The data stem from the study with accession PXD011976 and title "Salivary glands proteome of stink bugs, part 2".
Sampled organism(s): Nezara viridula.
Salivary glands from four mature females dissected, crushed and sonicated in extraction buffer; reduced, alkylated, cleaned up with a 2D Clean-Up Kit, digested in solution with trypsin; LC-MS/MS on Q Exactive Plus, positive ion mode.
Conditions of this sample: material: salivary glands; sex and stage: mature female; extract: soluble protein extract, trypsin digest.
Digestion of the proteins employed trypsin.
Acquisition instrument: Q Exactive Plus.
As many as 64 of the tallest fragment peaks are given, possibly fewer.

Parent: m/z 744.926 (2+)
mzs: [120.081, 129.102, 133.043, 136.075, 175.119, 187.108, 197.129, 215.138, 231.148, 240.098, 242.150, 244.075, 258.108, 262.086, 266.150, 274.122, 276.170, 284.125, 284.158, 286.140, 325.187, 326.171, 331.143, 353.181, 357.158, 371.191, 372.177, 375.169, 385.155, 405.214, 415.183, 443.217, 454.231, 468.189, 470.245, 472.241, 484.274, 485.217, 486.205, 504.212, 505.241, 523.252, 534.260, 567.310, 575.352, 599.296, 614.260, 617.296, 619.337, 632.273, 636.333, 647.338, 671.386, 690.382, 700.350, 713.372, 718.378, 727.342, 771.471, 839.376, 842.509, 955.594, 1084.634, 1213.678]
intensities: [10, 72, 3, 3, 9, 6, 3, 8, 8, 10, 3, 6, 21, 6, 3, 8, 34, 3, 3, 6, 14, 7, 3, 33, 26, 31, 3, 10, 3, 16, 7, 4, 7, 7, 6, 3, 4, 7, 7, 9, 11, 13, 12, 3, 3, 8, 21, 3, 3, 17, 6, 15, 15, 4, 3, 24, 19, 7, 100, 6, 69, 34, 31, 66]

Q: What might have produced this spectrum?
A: FKEELAPVTVTVR
Est. probability: 99%

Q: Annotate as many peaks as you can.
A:
771.471  y7
842.509  y8
1213.678  y11
276.170  b2
955.594  y9
1084.634  y10
718.378  b6
405.214  b3
647.338  b5
671.386  y12^2+
534.260  b4
120.081  imm(F)
175.119  y1
690.382  a6
372.177  int(EEL)
575.352  y5
197.129  int(PV)

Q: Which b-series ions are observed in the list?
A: b2, b3, b4, b5 and b6.